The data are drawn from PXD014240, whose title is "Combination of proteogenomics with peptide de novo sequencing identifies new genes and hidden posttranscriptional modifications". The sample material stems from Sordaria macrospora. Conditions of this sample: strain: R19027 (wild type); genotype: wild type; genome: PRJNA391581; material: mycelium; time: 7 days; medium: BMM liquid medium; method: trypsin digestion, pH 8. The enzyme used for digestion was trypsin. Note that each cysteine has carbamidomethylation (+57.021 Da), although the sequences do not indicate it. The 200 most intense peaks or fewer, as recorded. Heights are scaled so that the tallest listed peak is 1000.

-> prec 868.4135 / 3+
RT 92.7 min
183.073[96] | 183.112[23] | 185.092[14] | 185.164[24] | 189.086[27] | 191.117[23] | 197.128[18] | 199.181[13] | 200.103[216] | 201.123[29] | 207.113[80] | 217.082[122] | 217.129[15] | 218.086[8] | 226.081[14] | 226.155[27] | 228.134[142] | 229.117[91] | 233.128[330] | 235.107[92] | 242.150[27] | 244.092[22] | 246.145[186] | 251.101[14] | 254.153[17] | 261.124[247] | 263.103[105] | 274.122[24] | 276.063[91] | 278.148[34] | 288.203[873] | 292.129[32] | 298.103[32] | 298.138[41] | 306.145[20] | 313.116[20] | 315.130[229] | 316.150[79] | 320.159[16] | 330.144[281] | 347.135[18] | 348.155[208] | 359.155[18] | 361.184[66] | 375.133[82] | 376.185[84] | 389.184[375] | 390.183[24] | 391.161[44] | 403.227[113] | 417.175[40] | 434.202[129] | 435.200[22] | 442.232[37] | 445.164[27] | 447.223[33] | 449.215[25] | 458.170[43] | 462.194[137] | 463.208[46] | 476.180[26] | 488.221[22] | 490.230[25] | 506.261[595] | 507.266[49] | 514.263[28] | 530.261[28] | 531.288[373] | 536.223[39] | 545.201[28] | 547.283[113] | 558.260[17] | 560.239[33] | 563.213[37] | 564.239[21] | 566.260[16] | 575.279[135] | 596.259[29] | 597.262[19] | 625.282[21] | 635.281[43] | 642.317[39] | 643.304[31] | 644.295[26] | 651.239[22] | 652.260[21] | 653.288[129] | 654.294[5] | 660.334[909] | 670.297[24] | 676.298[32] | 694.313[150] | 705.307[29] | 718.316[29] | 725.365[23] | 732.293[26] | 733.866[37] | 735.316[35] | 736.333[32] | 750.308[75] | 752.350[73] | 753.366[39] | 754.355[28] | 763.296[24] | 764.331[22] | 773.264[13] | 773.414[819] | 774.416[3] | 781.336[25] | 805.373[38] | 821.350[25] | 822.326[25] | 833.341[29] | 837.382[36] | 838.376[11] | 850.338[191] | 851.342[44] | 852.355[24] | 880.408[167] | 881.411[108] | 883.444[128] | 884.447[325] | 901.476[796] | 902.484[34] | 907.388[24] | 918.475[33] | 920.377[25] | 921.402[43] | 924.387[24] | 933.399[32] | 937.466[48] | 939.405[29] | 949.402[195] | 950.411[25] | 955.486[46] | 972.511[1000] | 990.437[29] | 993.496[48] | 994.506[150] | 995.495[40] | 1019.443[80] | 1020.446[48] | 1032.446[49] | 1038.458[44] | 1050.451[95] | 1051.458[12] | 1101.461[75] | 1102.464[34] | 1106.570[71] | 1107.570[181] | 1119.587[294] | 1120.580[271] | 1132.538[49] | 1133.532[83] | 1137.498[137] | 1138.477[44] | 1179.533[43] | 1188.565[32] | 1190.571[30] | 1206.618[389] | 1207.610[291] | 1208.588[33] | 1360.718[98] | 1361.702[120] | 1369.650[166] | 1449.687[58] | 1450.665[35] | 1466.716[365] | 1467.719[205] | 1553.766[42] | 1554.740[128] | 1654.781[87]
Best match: AQDFICDVTSPYSFAQLEQDIR
Match confidence: 0.90
Calculated monoisotopic mass: 2602.2010 Da | Error: +6.8 ppm | Intensity explained: 65% | Backbone bonds with an ion: 19 of 21 | Source protein: NAD(P)-binding protein (SMACR_09151, A0A8S8ZT81) | Observed mass: 2602.219 Da
Assignments: y2 +IR = 288.203; y3 +D = 403.227; y4 +Q = 531.288; y5 +E = 660.334; y6 +L = 773.414; y7 +Q = 901.476; y8 +A = 972.511; y9 +F = 1119.587; y10 +S = 1206.618; y11 +Y = 1369.650; y12 +P = 1466.716; y12^2+ = 733.866; y13 +S = 1553.766; y14 +T = 1654.781; b2 +AQ = 200.103; b3 +D = 315.130; b4 +F = 462.194; b5 +I = 575.279; b6 +C = 735.316; b7 +D = 850.338; b8 +V = 949.402; b9 +T = 1050.451; b10 +S = 1137.498; y4-NH3 = 514.263; y5-H2O = 642.317; y5-NH3 = 643.304; y7-H2O = 883.444; y7-NH3 = 884.447; y7-H2O^2+ = 442.232; y8-NH3 = 955.486; y12-NH3 = 1449.687; y12-NH3^2+ = 725.365; b2-NH3 = 183.073; b3-NH3 = 298.103; b4-NH3 = 445.164; b5-NH3 = 558.260; b9-H2O = 1032.446; a4 = 434.202; a5 = 547.283; VT-H2O internal = 183.112; SP internal = 185.092; TS internal = 189.086; VT internal = 201.123; SF-CO internal = 207.113; DI internal = 229.117; PY-CO internal = 233.128; SF internal = 235.107; QL internal = 242.150; QD internal = 244.092; YS internal = 251.101; PY internal = 261.124; DF internal = 263.103; IC internal = 274.122; CD internal = 276.063; DVT-H2O internal = 298.138; SFA internal = 306.145; DVT internal = 316.150; SPY-H2O internal = 330.144; SPY internal = 348.155; CDV internal = 375.133; DFI internal = 376.185; QDF internal = 391.161; CDVT internal = 476.180; PYSFA internal = 566.260; y6 13C = 774.416; b7 13C = 851.342; y7 13C = 902.484; b8 13C = 950.411; b9 13C = 1051.458; y12 13C = 1467.719